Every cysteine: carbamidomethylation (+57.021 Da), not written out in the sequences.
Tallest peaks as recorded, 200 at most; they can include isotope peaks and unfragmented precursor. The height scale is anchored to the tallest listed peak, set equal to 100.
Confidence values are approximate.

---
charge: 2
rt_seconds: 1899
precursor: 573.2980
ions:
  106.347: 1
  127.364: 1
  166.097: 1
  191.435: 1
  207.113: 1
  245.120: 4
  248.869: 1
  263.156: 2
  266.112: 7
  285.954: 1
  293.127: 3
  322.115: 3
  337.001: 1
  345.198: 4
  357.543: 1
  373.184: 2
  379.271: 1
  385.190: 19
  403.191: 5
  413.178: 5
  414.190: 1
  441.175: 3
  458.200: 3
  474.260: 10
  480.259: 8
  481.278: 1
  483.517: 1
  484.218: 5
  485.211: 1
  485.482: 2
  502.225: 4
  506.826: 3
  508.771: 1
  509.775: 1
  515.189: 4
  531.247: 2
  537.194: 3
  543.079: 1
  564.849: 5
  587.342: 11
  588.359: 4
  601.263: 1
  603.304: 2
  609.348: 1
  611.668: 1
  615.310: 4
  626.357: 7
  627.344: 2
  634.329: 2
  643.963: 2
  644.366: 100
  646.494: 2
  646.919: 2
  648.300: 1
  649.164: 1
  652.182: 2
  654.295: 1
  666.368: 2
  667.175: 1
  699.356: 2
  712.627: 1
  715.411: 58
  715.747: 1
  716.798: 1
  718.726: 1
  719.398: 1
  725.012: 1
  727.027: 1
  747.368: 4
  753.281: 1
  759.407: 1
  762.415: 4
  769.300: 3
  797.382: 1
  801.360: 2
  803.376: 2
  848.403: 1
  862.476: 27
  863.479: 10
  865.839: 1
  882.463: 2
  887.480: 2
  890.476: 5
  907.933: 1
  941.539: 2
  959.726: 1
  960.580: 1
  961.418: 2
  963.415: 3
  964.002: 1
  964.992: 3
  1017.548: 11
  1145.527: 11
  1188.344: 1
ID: EGPFAGLEGLR
Confidence: 99%
Also possible: none in contention
Mods: none | Molecular formula: C51H80N14O16 | Theoretical neutral mass: 1144.5877 Da | Precursor error: -5.4 ppm | Explained intensity: 62% | Residues the ladder does not order: G9-R11
Identified fragments: 266.112 b3-H2O | 373.184 GPFA internal | 413.178 b4-H2O | 474.260 y4 | 480.259 y9++ | 484.218 b5-H2O | 502.225 b5 | 508.771 y10++ | 587.342 y5 | 615.310 PFAGLE internal | 626.357 y6-H2O | 627.344 y6-NH3 | 644.366 y6 | 715.411 y7 | 801.360 b8 | 862.476 y8 | 863.479 y8 isotope | 941.539 y9-H2O

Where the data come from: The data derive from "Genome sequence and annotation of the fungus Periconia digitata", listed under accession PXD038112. Taxonomy: Periconia digitata. Sample conditions: strain: Y3 (CNCM I-4278); material: mycelium. Proteolysis: trypsin. For these measurements the instrument was timsTOF Pro.